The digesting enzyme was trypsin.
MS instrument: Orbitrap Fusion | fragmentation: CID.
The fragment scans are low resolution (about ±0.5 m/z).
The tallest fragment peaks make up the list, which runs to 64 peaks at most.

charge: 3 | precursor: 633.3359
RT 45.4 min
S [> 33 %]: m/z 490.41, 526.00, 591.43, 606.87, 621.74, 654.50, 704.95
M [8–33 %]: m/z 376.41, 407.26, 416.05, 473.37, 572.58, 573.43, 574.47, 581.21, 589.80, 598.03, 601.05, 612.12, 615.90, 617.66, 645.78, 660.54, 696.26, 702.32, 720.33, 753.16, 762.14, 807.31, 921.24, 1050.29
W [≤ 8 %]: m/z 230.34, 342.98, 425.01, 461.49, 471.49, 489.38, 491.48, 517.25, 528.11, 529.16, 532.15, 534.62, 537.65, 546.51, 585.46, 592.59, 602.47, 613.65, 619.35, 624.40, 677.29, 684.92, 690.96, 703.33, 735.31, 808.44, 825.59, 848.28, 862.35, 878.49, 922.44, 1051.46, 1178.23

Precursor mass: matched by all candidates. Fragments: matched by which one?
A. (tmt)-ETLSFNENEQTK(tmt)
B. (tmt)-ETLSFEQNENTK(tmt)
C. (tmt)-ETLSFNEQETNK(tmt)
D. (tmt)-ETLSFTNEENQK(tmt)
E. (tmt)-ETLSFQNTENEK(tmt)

Option: C; peptide: (tmt)-ETLSFNEQETNK(tmt). Tally of matched b and y ions: 12 for A, 9 for B, 15 for C, 7 for D and 8 for E.

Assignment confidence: very strong
Assigned peaks:
376.41: y1
425.01: y5^2
461.49: b6^2
473.37: y2-NH3
489.38: y6^2
490.41: y2
491.48: y2 M+1
526.00: b7^2
546.51: y7^2
573.43: b3
589.80: b8^2
591.43: y3
592.59: y3 M+1
654.50: b9^2
660.54: b4
702.32: y4-H2O
703.33: y4-H2O M+1
704.95: b10^2
720.33: y4 or y10^2
753.16: b11-H2O^2
762.14: b11^2
807.31: b5
808.44: b5 M+1